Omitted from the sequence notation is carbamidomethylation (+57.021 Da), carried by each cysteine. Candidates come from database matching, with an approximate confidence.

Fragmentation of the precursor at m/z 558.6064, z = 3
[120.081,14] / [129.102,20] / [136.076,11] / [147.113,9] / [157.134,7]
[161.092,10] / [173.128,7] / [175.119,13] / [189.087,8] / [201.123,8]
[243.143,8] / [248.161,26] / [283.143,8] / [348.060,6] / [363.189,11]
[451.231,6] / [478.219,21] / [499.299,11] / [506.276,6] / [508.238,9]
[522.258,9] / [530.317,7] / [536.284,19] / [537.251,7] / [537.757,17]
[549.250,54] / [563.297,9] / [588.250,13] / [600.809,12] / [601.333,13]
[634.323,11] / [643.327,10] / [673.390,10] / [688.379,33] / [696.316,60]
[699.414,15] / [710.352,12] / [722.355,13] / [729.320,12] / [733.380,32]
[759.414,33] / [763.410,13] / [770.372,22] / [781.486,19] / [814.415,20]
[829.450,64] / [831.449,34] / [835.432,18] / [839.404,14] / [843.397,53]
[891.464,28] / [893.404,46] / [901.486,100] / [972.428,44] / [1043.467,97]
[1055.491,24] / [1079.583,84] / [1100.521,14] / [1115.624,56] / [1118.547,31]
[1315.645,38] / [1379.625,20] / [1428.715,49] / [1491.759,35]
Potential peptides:
* TSTVNKAEFFADDTK (0.99)
Chemical formula: C73H112N18O27
Calculated mass: 1672.7944 Da
Precursor error: +1.8 ppm
Share of listed intensity explained: 28%
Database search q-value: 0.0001
Order not fixed by the main ion series: T1-S2, T3-K6
Peak assignments: immonium F at 120.081, y(1)-18 at 129.102, y(1) at 147.113, a(2) at 161.092, b(2) at 189.087, y(2) at 248.161, y(3) at 363.189, y(4) at 478.219, y(5) at 549.250, y(6) at 696.316, y(7) at 843.397, y(8) at 972.428, y(9) at 1043.467

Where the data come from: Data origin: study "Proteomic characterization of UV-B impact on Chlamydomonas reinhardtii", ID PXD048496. Taxon: Chlamydomonas reinhardtii. Conditions of this sample: material: cells, membrane-enriched pellet; treatment: control (UV-B blocked); time: 16 h; medium: High Salt Medium. Enzymatic digestion was performed using trypsin. Data acquired on Q Exactive HF.